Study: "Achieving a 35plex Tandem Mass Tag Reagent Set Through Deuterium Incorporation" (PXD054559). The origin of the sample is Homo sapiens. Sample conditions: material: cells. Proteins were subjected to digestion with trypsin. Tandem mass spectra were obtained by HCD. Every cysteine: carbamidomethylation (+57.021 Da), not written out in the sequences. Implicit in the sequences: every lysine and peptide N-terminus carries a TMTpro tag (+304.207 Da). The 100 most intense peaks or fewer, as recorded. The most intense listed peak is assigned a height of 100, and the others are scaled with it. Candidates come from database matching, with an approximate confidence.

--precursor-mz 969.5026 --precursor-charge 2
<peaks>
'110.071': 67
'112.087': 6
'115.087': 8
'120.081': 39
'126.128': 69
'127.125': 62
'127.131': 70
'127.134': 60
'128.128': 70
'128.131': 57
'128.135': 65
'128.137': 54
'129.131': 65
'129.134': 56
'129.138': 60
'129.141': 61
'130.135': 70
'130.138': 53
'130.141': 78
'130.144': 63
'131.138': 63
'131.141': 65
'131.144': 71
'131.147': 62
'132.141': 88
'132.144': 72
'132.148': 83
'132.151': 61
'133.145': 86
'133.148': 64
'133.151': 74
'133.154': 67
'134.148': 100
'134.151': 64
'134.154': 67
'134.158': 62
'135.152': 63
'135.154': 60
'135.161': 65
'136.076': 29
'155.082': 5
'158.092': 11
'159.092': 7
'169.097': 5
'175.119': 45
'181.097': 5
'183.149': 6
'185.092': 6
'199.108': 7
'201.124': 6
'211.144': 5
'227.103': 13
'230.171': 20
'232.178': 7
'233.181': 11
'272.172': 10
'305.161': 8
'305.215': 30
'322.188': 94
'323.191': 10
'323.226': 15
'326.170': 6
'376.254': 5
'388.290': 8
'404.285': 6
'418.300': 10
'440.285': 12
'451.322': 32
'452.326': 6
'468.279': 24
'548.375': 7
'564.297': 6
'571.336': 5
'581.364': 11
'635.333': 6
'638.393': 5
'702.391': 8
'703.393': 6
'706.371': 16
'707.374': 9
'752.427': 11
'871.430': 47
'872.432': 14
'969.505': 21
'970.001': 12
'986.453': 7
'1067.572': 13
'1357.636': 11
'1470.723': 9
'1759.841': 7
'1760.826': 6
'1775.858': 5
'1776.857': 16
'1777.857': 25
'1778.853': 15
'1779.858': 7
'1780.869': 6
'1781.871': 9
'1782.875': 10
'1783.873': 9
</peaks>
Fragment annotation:
y(1) +R	175.119
y(2) +F	322.188
y(7)	871.430
y(8) +D	986.453
y(12)	1357.636
y(13) +L	1470.723
b(1) +Y	468.279
b(2) +L	581.364
b(4) +GN	752.427
b(7) +TVD	1067.572
y(1)-17	158.092
y(2)-17	305.161
a(1)	440.285
precursor(2+)	969.505
TV internal	201.124
imm(R-17)	112.087
imm(F)	120.081
imm(Y)	136.076
whole tag	305.215
reporter	126.128
reporter	127.125
reporter	127.131
reporter	127.134
reporter	128.128
reporter	128.131
reporter	128.135
reporter	128.137
reporter	129.131
reporter	129.134
reporter	129.138
reporter	129.141
reporter	130.135
reporter	130.138
reporter	130.141
reporter	130.144
reporter	131.138
reporter	131.141
reporter	131.144
reporter	131.147
reporter	132.141
reporter	132.144
reporter	132.148
reporter	132.151
reporter	133.145
reporter	133.148
reporter	133.151
reporter	133.154
reporter	134.148
reporter	134.151
reporter	134.154
reporter	134.158
reporter	135.152
reporter	135.154
reporter	135.161
y(2) M+1	323.191
y(7) M+1	872.432
precursor(2+) M+1	970.001
Likeliest peptide: YLGNTVDLSSFDFR - almost certain, 99%
Chemical formula: C82[13C]7H133N19[15N]2O27; Precursor mass error: +2.6 ppm; Explained intensity: 86%; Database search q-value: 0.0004; Protein: Methyl-CpG-binding domain protein 2 (MBD2, Q9UBB5); Position in protein: 196-209; Species: Homo sapiens